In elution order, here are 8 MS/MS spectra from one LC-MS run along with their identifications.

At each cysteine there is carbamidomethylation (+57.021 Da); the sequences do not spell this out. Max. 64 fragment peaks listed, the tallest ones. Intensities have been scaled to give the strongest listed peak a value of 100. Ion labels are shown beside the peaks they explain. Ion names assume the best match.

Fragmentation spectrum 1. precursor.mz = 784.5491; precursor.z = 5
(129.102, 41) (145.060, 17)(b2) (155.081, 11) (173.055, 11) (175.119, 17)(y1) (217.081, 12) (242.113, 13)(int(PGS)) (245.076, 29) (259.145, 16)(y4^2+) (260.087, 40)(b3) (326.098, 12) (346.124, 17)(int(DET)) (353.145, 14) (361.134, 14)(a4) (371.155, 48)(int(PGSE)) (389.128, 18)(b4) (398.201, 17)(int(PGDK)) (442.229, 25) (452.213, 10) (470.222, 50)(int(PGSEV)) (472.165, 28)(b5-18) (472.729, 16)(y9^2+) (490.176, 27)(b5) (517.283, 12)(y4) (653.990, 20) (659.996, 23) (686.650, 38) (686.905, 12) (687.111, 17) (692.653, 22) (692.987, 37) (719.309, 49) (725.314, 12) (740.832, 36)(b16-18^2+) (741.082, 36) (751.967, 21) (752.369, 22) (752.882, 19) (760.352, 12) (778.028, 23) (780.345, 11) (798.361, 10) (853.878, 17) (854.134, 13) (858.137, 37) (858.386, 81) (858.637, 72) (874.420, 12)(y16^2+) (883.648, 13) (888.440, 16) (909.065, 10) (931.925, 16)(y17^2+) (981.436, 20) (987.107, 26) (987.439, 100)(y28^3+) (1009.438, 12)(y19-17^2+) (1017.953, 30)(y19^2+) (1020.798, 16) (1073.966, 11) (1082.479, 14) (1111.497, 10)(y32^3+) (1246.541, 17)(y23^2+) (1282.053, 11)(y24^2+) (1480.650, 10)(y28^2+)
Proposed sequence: SGDETPGSEVPGDKAAEEQGDDQ[Deamidated]DSEKSKPAGSDGERR [high]
PTMs: deamidation on Q23
Error: +4.7 ppm
Intensity explained: 40%
Backbone bonds with an ion: 14 of 37
Observed mass: 3917.709 Da
Stretches of unproven order: S1-G2, G7-V10, P11-K14, A16-Q19, G20-D21, Q23-K29, P30-D34, G35-R37

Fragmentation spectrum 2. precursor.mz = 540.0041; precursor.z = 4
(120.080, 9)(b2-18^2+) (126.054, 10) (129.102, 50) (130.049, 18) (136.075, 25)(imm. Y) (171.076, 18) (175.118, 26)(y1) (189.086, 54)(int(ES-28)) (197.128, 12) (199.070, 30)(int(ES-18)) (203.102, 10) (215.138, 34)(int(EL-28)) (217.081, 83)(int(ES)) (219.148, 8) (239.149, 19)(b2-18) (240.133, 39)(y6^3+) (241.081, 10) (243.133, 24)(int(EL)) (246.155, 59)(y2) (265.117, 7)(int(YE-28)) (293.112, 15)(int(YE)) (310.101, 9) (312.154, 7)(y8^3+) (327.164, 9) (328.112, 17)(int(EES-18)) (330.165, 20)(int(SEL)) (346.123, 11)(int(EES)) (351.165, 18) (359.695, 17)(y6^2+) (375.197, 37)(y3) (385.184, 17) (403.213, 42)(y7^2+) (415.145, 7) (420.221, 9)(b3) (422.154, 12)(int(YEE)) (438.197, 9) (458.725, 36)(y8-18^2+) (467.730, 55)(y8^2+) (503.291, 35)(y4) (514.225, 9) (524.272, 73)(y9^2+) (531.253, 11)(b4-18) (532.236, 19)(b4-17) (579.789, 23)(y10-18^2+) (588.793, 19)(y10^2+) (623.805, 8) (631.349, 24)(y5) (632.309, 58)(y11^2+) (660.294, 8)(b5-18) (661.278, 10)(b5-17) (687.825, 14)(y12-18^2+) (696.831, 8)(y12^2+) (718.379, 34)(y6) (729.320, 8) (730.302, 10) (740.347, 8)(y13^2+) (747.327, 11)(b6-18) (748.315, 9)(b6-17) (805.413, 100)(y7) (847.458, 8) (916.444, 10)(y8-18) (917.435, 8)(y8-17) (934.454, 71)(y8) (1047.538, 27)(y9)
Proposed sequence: QKYEESQ[Deamidated]SELESSQKEAR [high]
PTMs: deamidation on Q7
Error: +0.2 ppm
Intensity explained: 84%
Backbone bonds with an ion: 14 of 17
Observed mass: 2155.987 Da
Stretches of unproven order: Q1-Y3

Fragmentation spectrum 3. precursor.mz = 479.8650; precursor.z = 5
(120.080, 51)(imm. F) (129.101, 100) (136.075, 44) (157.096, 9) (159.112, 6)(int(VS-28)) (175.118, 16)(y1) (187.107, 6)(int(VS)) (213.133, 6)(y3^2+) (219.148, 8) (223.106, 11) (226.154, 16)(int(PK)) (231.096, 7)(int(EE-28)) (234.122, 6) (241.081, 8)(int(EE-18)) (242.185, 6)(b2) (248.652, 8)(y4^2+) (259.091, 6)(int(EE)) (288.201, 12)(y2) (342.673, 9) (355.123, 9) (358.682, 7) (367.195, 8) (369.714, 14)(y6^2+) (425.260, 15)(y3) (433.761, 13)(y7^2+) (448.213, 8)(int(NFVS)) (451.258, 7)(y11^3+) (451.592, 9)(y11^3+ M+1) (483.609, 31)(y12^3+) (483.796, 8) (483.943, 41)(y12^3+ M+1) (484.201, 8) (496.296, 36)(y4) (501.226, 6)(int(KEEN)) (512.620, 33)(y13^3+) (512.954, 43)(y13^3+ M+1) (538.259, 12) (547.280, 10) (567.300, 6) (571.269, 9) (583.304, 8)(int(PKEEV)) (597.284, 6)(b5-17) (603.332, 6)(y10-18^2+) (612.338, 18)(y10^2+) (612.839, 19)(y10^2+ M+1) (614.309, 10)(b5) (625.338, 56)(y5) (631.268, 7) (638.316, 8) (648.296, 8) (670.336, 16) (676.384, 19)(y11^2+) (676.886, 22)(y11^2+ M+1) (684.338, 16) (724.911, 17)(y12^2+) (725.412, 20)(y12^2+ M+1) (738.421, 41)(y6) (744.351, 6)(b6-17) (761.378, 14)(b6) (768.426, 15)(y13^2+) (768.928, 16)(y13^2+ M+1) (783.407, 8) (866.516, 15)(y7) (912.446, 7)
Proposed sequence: IKEENFVSPKEEVKLEAHIR [very high]
PTMs: none
Error: -0.9 ppm
Intensity explained: 68%
Backbone bonds with an ion: 14 of 19
Observed mass: 2394.289 Da
Stretches of unproven order: I1-K2, E3-N5, E11-V13

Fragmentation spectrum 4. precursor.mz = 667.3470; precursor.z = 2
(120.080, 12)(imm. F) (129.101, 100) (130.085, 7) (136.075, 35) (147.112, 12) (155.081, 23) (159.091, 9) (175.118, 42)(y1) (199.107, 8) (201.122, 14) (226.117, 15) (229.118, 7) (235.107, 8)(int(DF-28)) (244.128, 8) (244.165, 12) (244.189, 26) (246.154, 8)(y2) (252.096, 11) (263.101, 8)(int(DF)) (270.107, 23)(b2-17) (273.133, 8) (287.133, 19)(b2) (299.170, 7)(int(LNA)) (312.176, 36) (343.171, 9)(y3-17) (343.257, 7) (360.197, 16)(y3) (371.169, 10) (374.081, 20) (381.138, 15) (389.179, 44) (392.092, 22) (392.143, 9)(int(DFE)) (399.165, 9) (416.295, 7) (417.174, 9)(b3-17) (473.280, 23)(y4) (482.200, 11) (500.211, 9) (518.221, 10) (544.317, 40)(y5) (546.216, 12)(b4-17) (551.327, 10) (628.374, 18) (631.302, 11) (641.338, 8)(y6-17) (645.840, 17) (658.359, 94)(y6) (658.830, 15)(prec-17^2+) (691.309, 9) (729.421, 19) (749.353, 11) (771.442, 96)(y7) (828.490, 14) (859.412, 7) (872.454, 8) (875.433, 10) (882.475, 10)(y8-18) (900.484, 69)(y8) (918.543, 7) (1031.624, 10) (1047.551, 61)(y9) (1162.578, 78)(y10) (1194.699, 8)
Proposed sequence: [Carbamyl]-KDFELNALNAR [very high]
PTMs: carbamylation on the N-terminus
Error: +0.6 ppm
Intensity explained: 51%
Backbone bonds with an ion: 10 of 10
Observed mass: 1332.679 Da
Stretches of unproven order: none

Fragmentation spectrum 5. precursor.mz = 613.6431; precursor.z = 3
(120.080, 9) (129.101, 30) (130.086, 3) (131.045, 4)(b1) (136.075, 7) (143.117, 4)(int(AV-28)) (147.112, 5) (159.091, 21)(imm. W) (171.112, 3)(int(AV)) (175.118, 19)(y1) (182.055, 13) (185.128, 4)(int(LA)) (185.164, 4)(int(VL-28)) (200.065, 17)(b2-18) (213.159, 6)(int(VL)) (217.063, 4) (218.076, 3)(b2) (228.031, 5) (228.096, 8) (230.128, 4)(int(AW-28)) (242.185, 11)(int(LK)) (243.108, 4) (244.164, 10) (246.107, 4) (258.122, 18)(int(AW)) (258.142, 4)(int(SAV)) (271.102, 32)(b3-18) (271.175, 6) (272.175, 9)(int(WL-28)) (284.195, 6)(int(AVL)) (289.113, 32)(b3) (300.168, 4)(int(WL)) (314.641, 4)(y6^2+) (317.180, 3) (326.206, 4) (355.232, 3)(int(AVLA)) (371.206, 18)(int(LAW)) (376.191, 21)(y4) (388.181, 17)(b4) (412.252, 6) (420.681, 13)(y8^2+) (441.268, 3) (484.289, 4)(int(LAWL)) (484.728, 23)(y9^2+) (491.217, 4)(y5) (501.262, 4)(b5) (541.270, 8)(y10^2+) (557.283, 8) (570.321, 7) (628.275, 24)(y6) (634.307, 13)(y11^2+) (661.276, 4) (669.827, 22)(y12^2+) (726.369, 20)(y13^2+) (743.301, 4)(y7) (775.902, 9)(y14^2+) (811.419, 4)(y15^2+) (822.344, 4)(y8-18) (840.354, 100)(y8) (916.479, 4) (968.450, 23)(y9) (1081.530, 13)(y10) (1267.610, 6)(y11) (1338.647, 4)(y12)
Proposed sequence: [Carbamyl]-SSAVLAWLKPDHDGGSR [very high]
PTMs: carbamylation on the N-terminus
Error: +0.2 ppm
Intensity explained: 80%
Backbone bonds with an ion: 14 of 16
Observed mass: 1837.907 Da
Stretches of unproven order: G14-S16

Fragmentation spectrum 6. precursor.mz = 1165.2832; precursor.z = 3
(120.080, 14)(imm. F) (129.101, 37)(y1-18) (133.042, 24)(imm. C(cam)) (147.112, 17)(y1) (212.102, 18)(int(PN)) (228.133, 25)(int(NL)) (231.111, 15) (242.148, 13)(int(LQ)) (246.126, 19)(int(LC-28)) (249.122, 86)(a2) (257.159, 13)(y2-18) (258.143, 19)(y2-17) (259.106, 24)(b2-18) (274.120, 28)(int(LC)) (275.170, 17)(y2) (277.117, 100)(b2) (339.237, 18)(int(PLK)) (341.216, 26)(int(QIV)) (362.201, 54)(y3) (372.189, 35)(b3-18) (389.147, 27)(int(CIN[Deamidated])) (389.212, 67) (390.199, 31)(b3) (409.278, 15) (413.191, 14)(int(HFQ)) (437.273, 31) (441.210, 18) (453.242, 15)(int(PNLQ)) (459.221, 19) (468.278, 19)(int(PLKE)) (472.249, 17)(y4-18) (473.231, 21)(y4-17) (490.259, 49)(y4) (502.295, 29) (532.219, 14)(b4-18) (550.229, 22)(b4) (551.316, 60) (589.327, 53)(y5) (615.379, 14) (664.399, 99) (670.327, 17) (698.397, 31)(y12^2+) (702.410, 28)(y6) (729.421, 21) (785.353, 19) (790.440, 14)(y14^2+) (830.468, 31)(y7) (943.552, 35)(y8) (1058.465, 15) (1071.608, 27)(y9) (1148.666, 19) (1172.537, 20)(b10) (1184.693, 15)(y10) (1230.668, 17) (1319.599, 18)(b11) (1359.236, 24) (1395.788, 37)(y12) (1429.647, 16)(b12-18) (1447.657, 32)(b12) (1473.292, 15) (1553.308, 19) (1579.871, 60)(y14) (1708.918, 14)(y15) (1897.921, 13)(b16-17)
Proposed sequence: EFLCIN[Deamidated]GSIHFQPLKEPSPNLQLQIVQSQK [high] / EFLCINGSIHFQ[Deamidated]PLKEPSPNLQLQIVQSQK [very low]
PTMs: deamidation on N6
Error: +5.8 ppm
Intensity explained: 70%
Backbone bonds with an ion: 19 of 29
Observed mass: 3492.828 Da
Stretches of unproven order: E1-F2, I5-H10, P13-K15, P17-S18, P19-N20

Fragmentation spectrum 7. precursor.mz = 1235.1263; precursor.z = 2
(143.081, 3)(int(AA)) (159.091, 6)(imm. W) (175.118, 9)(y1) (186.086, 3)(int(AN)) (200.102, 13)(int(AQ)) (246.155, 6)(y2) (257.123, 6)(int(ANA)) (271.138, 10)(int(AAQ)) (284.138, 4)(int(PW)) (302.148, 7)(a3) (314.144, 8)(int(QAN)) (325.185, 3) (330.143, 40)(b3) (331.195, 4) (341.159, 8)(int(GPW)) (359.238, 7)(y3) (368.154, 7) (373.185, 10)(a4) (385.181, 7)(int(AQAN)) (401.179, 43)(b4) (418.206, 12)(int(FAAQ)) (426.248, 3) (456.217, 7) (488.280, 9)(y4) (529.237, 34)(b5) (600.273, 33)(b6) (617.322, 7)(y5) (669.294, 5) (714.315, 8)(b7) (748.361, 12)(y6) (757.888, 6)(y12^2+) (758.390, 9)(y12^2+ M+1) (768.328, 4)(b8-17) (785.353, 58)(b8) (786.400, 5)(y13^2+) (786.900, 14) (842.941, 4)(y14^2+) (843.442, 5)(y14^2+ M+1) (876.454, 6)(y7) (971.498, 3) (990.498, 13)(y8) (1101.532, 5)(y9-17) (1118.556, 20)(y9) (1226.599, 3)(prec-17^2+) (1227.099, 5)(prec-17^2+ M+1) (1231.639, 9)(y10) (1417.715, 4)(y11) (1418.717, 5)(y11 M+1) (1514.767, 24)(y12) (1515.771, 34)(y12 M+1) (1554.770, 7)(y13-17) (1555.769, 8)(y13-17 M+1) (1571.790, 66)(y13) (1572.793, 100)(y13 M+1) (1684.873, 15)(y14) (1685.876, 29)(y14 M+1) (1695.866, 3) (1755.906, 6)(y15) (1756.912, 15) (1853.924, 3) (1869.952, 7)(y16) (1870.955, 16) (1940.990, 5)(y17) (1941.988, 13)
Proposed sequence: [Gln->pyro-Glu]-QFAAQANAIGPWIQNKMEEIAR [very high]
PTMs: cyclisation to pyroglutamate on the N-terminus
Error: +4.4 ppm
Intensity explained: 89%
Backbone bonds with an ion: 19 of 21
Observed mass: 2468.238 Da
Stretches of unproven order: Q1-A3

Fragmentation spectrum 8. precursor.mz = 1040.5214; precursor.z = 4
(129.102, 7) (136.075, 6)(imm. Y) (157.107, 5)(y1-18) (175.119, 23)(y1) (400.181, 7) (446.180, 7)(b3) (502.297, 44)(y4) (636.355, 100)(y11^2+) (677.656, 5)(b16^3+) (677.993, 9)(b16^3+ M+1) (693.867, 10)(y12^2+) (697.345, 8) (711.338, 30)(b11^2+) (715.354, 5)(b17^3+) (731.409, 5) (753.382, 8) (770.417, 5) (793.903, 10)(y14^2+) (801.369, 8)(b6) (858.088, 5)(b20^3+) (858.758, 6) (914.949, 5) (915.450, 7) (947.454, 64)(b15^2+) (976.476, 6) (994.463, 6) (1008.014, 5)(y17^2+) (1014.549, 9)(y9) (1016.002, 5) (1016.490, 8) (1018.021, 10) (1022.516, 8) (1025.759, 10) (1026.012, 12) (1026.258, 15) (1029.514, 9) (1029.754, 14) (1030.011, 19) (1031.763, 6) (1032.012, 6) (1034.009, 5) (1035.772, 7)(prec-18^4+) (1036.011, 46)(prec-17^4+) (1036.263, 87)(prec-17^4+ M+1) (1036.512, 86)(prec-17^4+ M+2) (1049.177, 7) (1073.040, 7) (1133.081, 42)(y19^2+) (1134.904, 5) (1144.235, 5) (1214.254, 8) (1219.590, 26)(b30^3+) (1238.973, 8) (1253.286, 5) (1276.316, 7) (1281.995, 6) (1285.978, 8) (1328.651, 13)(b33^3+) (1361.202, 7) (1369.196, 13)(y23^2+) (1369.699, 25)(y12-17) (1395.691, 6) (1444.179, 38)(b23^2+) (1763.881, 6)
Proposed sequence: RCEQVQPGYFRPFLDHLIWEAEDTRGQVLDVVER at M+1 [high]
PTMs: only the fixed ones
Intensity explained: 72%
Backbone bonds with an ion: 12 of 33
Observed mass: 4158.056 Da (M+1 peak)
Stretches of unproven order: R1-E3, Q4-Q6, P7-R11, P12-D15, I18-E20, A21-E22, T24-R25, G26-D30, V31-E33

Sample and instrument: The sample was sourced from Homo sapiens. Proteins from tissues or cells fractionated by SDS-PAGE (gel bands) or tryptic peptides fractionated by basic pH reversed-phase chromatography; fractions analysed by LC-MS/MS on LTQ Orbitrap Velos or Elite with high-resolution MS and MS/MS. Sample conditions: clinical group: histologically normal; time: fetal; material: heart; extract: basic reversed-phase peptide fractionation; method: basic reversed-phase fractionation, LTQ Orbitrap Elite; fraction: 19. The digesting enzyme was trypsin. Fragmentation | HCD.